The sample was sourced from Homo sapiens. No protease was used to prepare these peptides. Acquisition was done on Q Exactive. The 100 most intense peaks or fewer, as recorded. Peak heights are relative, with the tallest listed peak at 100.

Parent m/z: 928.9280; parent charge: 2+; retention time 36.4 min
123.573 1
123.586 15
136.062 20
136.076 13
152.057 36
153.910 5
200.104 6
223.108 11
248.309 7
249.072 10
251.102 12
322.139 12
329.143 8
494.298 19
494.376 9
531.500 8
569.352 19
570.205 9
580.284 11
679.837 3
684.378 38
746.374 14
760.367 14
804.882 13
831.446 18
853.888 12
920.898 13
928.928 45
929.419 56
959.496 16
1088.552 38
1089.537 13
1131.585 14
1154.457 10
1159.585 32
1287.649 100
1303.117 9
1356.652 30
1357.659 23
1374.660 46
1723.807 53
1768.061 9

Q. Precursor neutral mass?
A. With 1.00728 as the proton mass, (m/z − 1.00728) × 2 = 1855.841 Da.

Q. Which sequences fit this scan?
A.
- NKRAVDFQEAQSYADD, probability 99%

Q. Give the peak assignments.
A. 249.072 [y2], 570.205 [y5], 569.352 [b5], 684.378 [b6], 831.446 [b7], 959.496 [b8], 1088.552 [b9], 1159.585 [b10], 1287.649 [b11], 1374.660 [b12], 804.882 [b14^2], 1723.807 [b15], 1356.652 [b12-H2O], 760.367 [b13-H2O^2], 853.888 [b15-NH3^2], 1131.585 [a10], 928.928 [p^2], 200.104 [int. AQ], 223.108 [int. SY-CO], 251.102 [int. SY], 322.139 [int. SYA], 329.143 [int. QEA], 136.076 [Y immonium], 1357.659 [b12-H2O+i]

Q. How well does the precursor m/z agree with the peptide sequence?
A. Error +4.2 ppm vs. calculated m/z 928.9241.

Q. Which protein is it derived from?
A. Ras-related protein Rab-5A (RAB5A, P20339), residues 139 to 154.

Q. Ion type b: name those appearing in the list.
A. b5, b6, b7, b8, b9, b10, b11, b12, b14 and b15.